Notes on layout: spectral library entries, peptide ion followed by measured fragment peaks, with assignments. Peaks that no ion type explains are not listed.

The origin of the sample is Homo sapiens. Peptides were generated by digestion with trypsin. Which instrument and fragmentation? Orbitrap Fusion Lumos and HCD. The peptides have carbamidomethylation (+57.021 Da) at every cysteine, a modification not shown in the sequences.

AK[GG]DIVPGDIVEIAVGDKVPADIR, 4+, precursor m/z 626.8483
[270.11,371] internal-PGD
[286.16,153] y5++
[288.20,999] y2+
[314.18,146] b2+
[343.16,148] internal-AVGD
[411.20,131] b3-H2O+
[429.21,172] b3+
[542.29,189] b4+
[570.32,141] internal-K[GG]DIV
[570.82,149] y11++
[571.32,821] y5+
[622.01,289] y18+++
[641.36,765] b5+
[691.88,243] y13++
[692.39,273] y13++ isotope
[741.42,411] y14++
[883.99,293] y17++
[910.47,393] b8+
[932.51,203] y18++
[933.01,255] y18++ isotope
[970.52,292] y9+
[1023.56,254] b9+
[1069.60,200] y10+
How sure: near certain, 99%

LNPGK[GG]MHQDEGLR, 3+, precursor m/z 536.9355
[175.12,38] y1+
[200.14,58] a2+
[211.11,115] b2-NH3+
[228.13,152] b2+
[345.22,54] y3+
[397.22,48] internal-PGK[GG]
[461.23,440] y11+++
[474.27,123] y4+
[493.23,27] y8++
[528.26,23] internal-PGK[GG]M
[531.26,28] precursor-NH3+++
[589.29,83] y5+
[614.30,65] y9++
[642.81,179] y10++
[665.32,31] internal-PGK[GG]MH
[682.33,33] y11-H2O++
[682.83,72] y11-NH3++
[691.33,999] y11++
[700.33,18] y6-NH3+
[717.35,129] y6+
[739.84,43] y12-NH3++
[748.36,36] y12++
[854.41,149] y7+
[985.45,112] y8+
How sure: near certain, 99%